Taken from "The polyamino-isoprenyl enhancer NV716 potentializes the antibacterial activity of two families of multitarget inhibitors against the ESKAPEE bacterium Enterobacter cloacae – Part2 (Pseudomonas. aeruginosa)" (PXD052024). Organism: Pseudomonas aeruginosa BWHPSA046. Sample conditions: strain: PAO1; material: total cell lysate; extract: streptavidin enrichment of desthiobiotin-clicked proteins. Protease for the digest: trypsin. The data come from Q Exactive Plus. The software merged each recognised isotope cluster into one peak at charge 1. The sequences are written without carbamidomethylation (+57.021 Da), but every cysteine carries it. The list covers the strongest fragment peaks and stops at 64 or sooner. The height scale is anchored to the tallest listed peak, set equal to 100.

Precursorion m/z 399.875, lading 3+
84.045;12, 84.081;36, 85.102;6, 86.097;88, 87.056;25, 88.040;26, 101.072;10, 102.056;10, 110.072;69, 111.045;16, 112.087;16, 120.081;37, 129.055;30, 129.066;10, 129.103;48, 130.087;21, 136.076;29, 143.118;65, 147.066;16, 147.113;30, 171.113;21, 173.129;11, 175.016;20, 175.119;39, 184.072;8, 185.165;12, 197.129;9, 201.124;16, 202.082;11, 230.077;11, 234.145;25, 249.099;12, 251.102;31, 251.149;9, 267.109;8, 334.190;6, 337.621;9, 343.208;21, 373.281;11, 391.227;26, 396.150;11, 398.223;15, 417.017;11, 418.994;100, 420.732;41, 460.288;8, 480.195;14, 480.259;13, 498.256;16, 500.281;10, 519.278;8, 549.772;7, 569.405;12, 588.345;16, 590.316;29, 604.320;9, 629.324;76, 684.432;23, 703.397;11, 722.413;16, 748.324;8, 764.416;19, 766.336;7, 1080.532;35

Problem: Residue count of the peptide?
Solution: Its length is 11 residues.

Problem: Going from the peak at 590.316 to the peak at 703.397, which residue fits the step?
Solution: That is a gap of 113.081, so it matches leucine or isoleucine (L/I) (residue mass 113.084).

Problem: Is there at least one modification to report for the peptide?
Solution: Negative.

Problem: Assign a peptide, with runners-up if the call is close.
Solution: VEEHIADAVSK
ID confidence: almost certain, 99%

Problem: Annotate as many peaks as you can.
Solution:
mz,ion
147.11,y1
234.15,y2
519.28,y5
590.32,y6
703.40,y7
420.73,y8^2
549.77,y10^2
129.10,y1-H2O
130.09,y1-NH3
1080.53,y10-H2O
201.12,a2
396.15,internal EEH
84.05,imm(E-H2O)
84.08,imm(K-NH3)
86.10,imm(L/I)
88.04,imm(D)
102.06,imm(E)
110.07,imm(H)

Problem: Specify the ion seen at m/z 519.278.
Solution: The identity of the m/z 519.278 peak is y5: the last 5 residues (DAVSK), charge 1+.

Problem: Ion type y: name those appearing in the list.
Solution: y1, y2, y5, y6, y7, y8 and y10.

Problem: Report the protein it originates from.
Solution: Glutarate-semialdehyde dehydrogenase (davD, Q9I6M5), residues 340 to 350.